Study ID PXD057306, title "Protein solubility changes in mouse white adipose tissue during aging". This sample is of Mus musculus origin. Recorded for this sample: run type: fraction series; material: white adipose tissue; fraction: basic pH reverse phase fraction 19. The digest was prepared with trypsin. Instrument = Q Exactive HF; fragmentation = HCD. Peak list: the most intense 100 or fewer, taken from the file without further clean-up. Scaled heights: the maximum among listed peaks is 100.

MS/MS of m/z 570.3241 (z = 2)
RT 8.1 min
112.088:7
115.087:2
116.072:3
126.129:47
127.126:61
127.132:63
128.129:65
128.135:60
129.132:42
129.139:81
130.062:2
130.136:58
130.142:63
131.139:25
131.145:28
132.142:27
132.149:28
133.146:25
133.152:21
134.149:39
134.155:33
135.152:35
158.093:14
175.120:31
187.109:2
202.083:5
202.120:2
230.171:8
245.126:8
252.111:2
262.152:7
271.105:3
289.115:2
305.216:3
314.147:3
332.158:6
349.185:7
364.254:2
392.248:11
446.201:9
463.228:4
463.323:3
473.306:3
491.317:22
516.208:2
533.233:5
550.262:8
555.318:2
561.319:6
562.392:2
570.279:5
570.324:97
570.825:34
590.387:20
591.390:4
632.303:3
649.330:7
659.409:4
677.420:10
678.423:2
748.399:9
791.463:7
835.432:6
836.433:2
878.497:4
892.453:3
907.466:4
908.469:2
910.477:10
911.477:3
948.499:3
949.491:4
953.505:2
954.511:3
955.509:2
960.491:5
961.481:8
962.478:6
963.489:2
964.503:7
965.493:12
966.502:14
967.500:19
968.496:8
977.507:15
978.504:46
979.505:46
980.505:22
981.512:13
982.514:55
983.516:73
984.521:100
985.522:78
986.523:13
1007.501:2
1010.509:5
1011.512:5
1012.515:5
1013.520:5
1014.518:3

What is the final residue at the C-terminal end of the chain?
Residue: arginine (R).

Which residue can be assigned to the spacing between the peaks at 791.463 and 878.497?
The spacing comes out at 87.034. That corresponds to serine (S), residue mass 87.032.

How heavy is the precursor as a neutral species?
Take the m/z, subtract 1.00728, multiply what remains by 2, and you get 1138.634 Da.

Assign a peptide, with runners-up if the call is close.
[+304.2071]-SVVSNSSR
Est. probability: 0.99

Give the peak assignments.
p²⁺ (570.32), reporter (129.14), reporter (128.13), reporter (130.14), reporter (127.13), reporter (127.13), reporter (128.14), reporter (130.14), reporter (126.13), reporter (129.13), reporter (134.15), reporter (135.15), p²⁺ iso1 (570.83), reporter (134.16), y1 (175.12), reporter (131.15), reporter (132.15), reporter (132.14), reporter (131.14), reporter (133.15), b2 (491.32), reporter (133.15), b3 (590.39), y1-NH3 (158.09), b1 (392.25), b4 (677.42), y4-NH3 (446.20), y7 (748.40), y2-NH3 (245.13), y5 (550.26), b5 (791.46), y2 (262.15), immonium R-NH3 (112.09), y3 (349.19), y6 (649.33), y3-NH3 (332.16), p-H2O²⁺ (561.32), y5-NH3 (533.23), y4 (463.23), b3 iso1 (591.39), b6 (878.50), b4-H2O (659.41), a2 (463.32), y6-NH3 (632.30), b2-H2O (473.31), cleaved tag (305.22), b7-NH3 (948.50), SNS-H2O internal (271.11), SNS internal (289.12), a1 (364.25), a3 (562.39), b4 iso1 (678.42)

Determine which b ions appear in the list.
b1, b2, b3, b4, b5 and b6.

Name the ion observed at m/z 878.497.
m/z 878.497: b6, the first 6 residues (SVVSNS), charge 1+.

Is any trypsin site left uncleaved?
No site was missed.

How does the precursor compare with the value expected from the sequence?
The calculated value is m/z 570.3206, and the resulting error is +6.1 ppm.